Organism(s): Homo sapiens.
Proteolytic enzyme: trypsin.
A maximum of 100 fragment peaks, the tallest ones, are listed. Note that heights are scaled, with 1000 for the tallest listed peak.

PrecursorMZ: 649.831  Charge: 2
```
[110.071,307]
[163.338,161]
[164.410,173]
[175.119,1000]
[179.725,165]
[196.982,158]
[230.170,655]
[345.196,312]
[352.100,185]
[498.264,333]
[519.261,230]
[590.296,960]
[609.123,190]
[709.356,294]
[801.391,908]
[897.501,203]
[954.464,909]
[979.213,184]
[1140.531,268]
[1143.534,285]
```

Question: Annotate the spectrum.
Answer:
175.12  y(1)
498.26  y(4)
709.36  y(7)
954.46  y(10)
345.20  b(1)
519.26  b(3)
590.30  b(4)
801.39  b(7)
230.17  tag ion

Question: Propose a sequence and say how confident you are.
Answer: [TMT6plex]-DSSAPGGPPER (almost certain, 99%)

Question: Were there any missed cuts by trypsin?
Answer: None.

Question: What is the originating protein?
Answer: Endoplasmic reticulum junction formation protein lunapark (LNPK, Q9C0E8), residues 200 to 210.

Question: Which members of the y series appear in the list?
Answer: y1, y4, y7 and y10.